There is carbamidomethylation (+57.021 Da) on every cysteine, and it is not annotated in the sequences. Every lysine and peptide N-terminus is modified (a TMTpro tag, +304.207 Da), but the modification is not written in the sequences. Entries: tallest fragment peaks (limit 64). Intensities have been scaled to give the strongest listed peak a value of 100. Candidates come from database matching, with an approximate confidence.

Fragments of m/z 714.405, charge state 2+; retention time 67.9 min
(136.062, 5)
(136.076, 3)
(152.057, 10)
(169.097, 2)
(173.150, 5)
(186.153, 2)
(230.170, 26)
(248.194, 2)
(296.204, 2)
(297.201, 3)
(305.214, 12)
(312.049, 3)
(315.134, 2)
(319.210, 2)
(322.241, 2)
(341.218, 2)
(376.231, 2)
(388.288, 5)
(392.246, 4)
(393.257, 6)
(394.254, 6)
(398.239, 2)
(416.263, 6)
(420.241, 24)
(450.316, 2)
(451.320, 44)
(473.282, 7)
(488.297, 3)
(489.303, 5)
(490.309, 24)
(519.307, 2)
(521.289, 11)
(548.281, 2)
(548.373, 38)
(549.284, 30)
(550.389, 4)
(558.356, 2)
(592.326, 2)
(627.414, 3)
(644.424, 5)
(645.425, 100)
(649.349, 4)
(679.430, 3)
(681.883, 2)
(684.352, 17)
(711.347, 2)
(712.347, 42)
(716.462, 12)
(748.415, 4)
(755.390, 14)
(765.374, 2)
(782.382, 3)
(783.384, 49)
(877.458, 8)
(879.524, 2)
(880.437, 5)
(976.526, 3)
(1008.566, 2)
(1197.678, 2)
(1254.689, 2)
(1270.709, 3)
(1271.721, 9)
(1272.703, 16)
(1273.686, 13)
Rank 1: DEYAPPK 0.99
PTMs: only the fixed ones
Backbone bonds with an ion: 6 of 6
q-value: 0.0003
Species: Homo sapiens
Precursor neutral mass: 1426.795 Da
Residues the ladder does not order: none
Fragment assignments: 136.08 -> imm Y, 169.10 -> int AP, 305.21 -> intact tag, 392.25 -> a1, 420.24 -> b1, 451.32 -> y1, 521.29 -> a2, 548.37 -> y2, 549.28 -> b2, 627.41 -> y3-18, 645.43 -> y3, 684.35 -> a3, 712.35 -> b3, 716.46 -> y4, 755.39 -> a4, 765.37 -> b4-18, 783.38 -> b4, 879.52 -> y5, 880.44 -> b5, 1008.57 -> y6
Likely interfering peptide: SEAGVEVK [z=2] - 550.39 -> y2, 592.33 -> b3, 649.35 -> b4, 679.43 -> y3, 748.42 -> b5, 877.46 -> b6, 976.53 -> b7

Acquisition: This sample is of Homo sapiens origin. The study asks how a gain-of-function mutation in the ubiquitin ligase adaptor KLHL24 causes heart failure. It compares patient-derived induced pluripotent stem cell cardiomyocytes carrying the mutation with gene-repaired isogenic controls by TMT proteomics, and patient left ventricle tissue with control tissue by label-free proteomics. The protease used was trypsin. Precursors were fragmented using HCD; instrument: Orbitrap Exploris 480.